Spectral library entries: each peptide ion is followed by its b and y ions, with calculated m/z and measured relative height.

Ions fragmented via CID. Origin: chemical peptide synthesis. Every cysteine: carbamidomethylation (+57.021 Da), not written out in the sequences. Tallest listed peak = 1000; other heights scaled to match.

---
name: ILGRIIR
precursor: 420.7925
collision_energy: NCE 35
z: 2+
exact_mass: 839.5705
mz: [175.1190,227.1754,277.1947,279.1977,284.1969,288.2030,307.7085,333.7367,364.2505,401.2871,440.2980,553.3820,557.3882,614.4097,666.4661,727.4937]
height: [960,214,51,64,130,162,318,182,663,362,191,176,17,230,1000,67]
label: ["y1","b2","b5++","y4++","b3","y2","y5++","b6++","y6++","y3","b4","b5","y4","y5","b6","y6"]

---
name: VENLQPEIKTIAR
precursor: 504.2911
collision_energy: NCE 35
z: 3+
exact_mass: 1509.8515
mz: [175.1190,180.1237,229.1183,246.1561,294.6950,343.1612,351.2371,359.2401,456.2453,460.2878,464.2847,526.2928,528.3140,584.3038,584.8561,588.3828,633.3586,641.8775,668.8772,681.3566,701.4669,706.3988,810.3992,830.5094,923.4833,927.5622,1051.5782,1055.6207,1152.6259]
height: [4,1,93,5,5,27,18,4,31,13,148,1,77,28,59,5,41,1000,3,1,2,73,6,1,2,19,1,1,1]
label: ["y1","y3++","b2","y2","y5++","b3","y6++","y3","b4","y4","y8++","b9++","y9++","b5","y10++","y5","b11++","y11++","b12++","b6","y6","y12++","b7","y7","b8","y8","b9","y9","b10"]

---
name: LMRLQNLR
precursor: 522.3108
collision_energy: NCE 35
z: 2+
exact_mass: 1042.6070
mz: [175.1190,245.1318,257.6621,265.6559,288.2030,322.1979,378.7129,400.2485,401.2329,402.2459,435.2549,465.7687,514.3170,530.3045,642.3755,643.3886,756.4185,799.4897,869.5026,930.5302]
height: [201,53,5,5,79,6,17,83,151,128,36,76,1000,165,140,479,210,25,308,2]
label: ["y1","b2","b4++","y4++","y2","y5++","b6++","y6++","b3","y3","b7++","y7++","b4","y4","b5","y5","b6","y6","b7","y7"]

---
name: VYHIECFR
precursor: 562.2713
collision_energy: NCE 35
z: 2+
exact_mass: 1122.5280
mz: [175.1190,257.1446,263.1390,306.1339,322.1874,362.6760,400.1979,431.2054,475.2155,482.2180,512.7371,513.2820,611.2606,642.3246,724.3447,802.3552,861.4036,949.4236,1024.4669]
height: [7,1,13,1,10,5,219,1000,2,60,230,230,272,28,337,7,146,13,4]
label: ["y1","b4++","b2","y4++","y2","y5++","b3","y6++","b7++","y3","y7++","b4","y4","b5","y5","b6","y6","b7","y7"]

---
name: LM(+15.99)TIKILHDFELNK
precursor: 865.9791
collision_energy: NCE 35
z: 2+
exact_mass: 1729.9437
mz: [261.1267,261.1557,362.1744,374.2398,415.2644,475.2585,503.2824,508.2640,541.3074,564.8060,603.3535,614.8416,628.8535,650.3508,679.3629,685.3956,716.4375,735.9049,735.9194,765.3777,792.9263,809.4371,829.5215,902.4366,966.5805,1015.5208,1081.6074,1128.6047,1228.6759,1256.6997,1357.7184,1369.7838,1470.8025,1470.8315,1584.8455]
height: [154,154,134,222,36,151,106,25,46,50,56,49,88,814,321,93,296,821,821,804,513,155,873,1000,303,792,592,749,172,521,274,110,387,387,34]
label: ["b2","y2","b3","y3","b7++","b4","y4","y8++","b9++","y9++","b5","b10++","y10++","y5","b11++","y11++","b6","b12++","y12++","y6","b13++","y13++","b7","y7","b8","y8","b9","y9","b10","y10","b11","y11","b12","y12","b13"]

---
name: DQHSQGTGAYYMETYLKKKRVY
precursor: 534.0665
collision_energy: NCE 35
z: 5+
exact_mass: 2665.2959
mz: [182.0812,189.1201,191.0795,219.1290,234.5955,244.0928,274.5167,283.1765,298.6248,312.2114,327.1355,347.2239,366.5659,377.6594,381.1517,441.6887,468.1837,523.2203,549.3452,565.3456,595.6517,599.8690,604.7520,619.3307,653.2638,658.6281,664.3903,670.2722,691.0275,693.4406,701.3264,729.9105,734.7935,754.3115,762.7244,785.3174,808.4107,811.3329,811.4421,821.5356,829.0813,882.3701,892.9738,923.3911,928.4924,934.6196,957.0031,987.4385,1007.5270,1036.0377,1045.4333,1051.4860,1097.6830,1100.0670,1115.5334,1143.5830,1193.5841,1198.7307,1208.4967,1569.6274]
height: [127,6,1,15,14,40,8,37,41,15,84,30,28,9,39,58,274,116,184,81,585,630,257,161,121,34,1000,98,592,116,30,966,33,23,13,27,8,297,297,18,15,53,88,3,6,4,41,1,1,1,35,1,1,1,1,1,2,1,3,1]
label: ["y1","y4+++","b3++","y3++","b4++","b2","y6+++","y4++","b5++","y7+++","b6++","y5++","y8+++","b7++","b3","b9++","b4","b10++","y8++","y4","y13+++","y9++","b11++","y14+++","b6","b17+++","y10++","b12++","y17+++","y5","b18+++","y11++","b13++","b7","y19+++","b14++","y20+++","b8","y12++","y6","b21+++","b9","y13++","b16++","y14++","y7","y15++","b17++","y16++","y17++","b10","b18++","y8","y18++","b19++","y19++","b20++","y9","b11","b14"]

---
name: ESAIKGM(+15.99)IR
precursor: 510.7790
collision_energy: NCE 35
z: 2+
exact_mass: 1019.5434
mz: [175.1190,217.0819,265.1526,288.1190,288.2030,293.6634,310.6811,367.1811,367.2231,401.2031,402.7416,435.2384,446.2577,492.2599,529.2980,586.3195,620.3549,733.3549,733.4389,804.4760,846.4390,891.5081]
height: [61,16,13,187,187,5,43,71,71,479,215,26,397,1000,25,20,560,146,146,36,34,8]
label: ["y1","b2","b5++","b3","y2","b6++","y5++","b7++","y6++","b4","y7++","y3","y8++","y4","b5","b6","y5","b7","y6","y7","b8","y8"]

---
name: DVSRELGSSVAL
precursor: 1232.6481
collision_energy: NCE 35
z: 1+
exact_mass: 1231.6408
mz: [389.2395,458.2358,476.2715,533.2930,587.2784,646.3770,700.3624,757.3839,775.4196,844.4159,931.4479,931.5208,1018.5527,1030.5164,1101.5535,1117.6212]
height: [4,33,5,5,36,3,33,23,49,25,55,55,60,55,141,1000]
label: ["y4","b4","y5","y6","b5","y7","b6","b7","y8","b8","b9","y9","y10","b10","b11","y11"]

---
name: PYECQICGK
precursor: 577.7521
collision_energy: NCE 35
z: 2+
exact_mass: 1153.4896
mz: [204.1343,261.1234,303.1574,364.1649,390.1660,447.6940,477.2490,529.2257,550.1966,605.3076,678.2552,765.3382,791.3392,894.3808,951.3699,1008.3914,1057.4441]
height: [71,221,1,266,169,8,166,100,84,96,84,463,156,1000,114,47,285]
label: ["y2","b2","y5++","y3","b3","y7++","y4","y8++","b4","y5","b5","y6","b6","y7","b7","b8","y8"]

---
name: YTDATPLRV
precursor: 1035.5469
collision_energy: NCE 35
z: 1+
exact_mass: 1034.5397
mz: [380.1452,387.2714,451.1823,484.3242,552.2300,585.3719,649.2828,656.4090,762.3668,771.4359,872.4836,918.4680]
height: [3,2,6,46,7,25,3,1000,4,51,6,130]
label: ["b3","y3","b4","y4","b5","y5","b6","y6","b7","y7","y8","b8"]

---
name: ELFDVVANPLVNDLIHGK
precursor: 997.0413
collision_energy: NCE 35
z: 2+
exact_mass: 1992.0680
mz: [341.1932,390.2024,454.2773,505.2293,553.3218,567.3613,604.2977,610.3433,682.3882,695.3961,703.3661,744.9303,774.4033,796.4312,802.4437,875.9780,888.4462,895.4778,895.4996,923.9885,932.5200,985.4989,1008.5837,1098.5830,1105.6365,1197.6514,1219.6793,1290.7164,1311.6943,1389.7849,1426.7213,1488.8533,1539.8053,1603.8802,1652.8894,1750.9486,1789.9484,1846.9697,1864.0327]
height: [68,9,34,43,10,69,87,9,83,28,93,79,123,227,61,45,121,92,92,18,31,14,36,25,1000,47,462,492,89,267,29,31,20,14,35,8,40,4,1]
label: ["y3","b3","y4","b4","y10++","y5","b5","y11++","y6","y13++","b6","y14++","b7","y7","y15++","y16++","b8","b16++","y8","b17++","y17++","b9","y9","b10","y10","b11","y11","y12","b12","y13","b13","y14","b14","y15","b15","y16","b16","b17","y17"]

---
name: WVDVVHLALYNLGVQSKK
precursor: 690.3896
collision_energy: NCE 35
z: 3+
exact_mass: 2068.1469
mz: [275.2078,286.1550,295.1870,323.6978,362.2398,380.2398,401.1819,425.2345,437.2613,460.7531,490.2984,500.2504,517.2951,518.7929,575.3350,589.3668,598.8268,599.3188,610.8535,646.3882,655.8482,667.3956,712.3903,735.9250,736.3777,740.9010,759.4723,785.4592,834.9934,849.4617,854.4645,873.5153,892.5069,897.9805,920.4988,962.0280,1033.5829,1036.5786,1149.6626,1196.6462,1220.6997,1310.6892,1333.7838,1423.7732,1470.8428,1480.7947,1579.8632]
height: [2,38,1,6,7,10,22,4,14,4,20,25,3,29,15,22,9,11,23,138,10,38,13,115,115,6,34,154,63,5,5,36,1000,5,12,33,10,18,10,5,9,3,3,1,1,1,1]
label: ["y2","b2","y5++","y6++","y3","y7++","b3","b7++","y8++","b8++","y4","b4","b9++","y9++","y10++","y5","b10++","b5","y11++","y6","b11++","y12++","b12++","y13++","b6","b13++","y7","y14++","y15++","b7","b15++","y8","y16++","b16++","b8","b17++","b9","y9","y10","b10","y11","b11","y12","b12","y13","b13","b14"]

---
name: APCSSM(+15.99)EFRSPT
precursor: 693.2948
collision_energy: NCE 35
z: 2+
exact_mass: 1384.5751
mz: [217.1183,304.1503,329.1278,416.1598,442.2025,460.2514,485.7186,503.1919,529.2346,541.7233,585.2393,607.3198,609.2499,633.7657,650.2272,657.7763,736.3624,779.2698,883.3978,926.3383,970.4299,1057.4619,1082.4393,1169.4714,1217.4926,1314.5453]
height: [141,148,148,59,16,472,44,43,8,86,221,372,326,287,57,1000,186,120,163,197,268,400,354,406,216,2]
label: ["y2","y3","b3","b4","y7++","y4","y8++","b5","y9++","b9++","b10++","y5","y10++","b11++","b6","y11++","y6","b7","y7","b8","y8","y9","b9","b10","y10","y11"]